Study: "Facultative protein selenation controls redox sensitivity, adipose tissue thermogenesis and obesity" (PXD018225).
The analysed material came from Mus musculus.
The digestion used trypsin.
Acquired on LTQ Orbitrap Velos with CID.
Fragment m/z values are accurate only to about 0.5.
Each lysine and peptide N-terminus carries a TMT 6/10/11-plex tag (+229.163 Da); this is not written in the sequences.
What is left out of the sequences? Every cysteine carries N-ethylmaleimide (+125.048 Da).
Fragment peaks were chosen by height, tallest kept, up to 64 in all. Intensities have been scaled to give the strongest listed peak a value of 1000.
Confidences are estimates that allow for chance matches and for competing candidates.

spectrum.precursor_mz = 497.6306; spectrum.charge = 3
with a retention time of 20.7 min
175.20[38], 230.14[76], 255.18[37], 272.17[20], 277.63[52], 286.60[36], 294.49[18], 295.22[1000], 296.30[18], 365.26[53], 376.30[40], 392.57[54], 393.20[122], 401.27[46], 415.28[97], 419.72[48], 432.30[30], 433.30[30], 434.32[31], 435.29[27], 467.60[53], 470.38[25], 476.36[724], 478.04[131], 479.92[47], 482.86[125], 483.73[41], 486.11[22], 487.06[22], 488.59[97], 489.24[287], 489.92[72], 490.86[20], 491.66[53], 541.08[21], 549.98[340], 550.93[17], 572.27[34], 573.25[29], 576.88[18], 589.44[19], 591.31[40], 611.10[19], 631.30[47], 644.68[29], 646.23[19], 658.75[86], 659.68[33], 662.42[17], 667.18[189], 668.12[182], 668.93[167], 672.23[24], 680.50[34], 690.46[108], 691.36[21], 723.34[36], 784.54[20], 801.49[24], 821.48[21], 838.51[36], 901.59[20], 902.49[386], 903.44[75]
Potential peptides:
  YPTVPDGKR | 95%
Modified residues: only the fixed ones | Precursor error: +2.8 ppm | Share of listed intensity explained: 24% | Backbone bonds with an ion: 5 of 8 | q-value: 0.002 | Neutral mass: 1489.870 Da
Fragment matches: 175.20 y(1) | 365.26 a(1) | 393.20 b(1) | 401.27 y(5)^2 | 549.98 y(8)^2 | 589.44 y(3) | 591.31 b(3) | 658.75 b(8)^2 | 690.46 b(4) | 691.36 b(4) iso1 | 801.49 y(5) | 902.49 b(6) | 903.44 b(6) iso1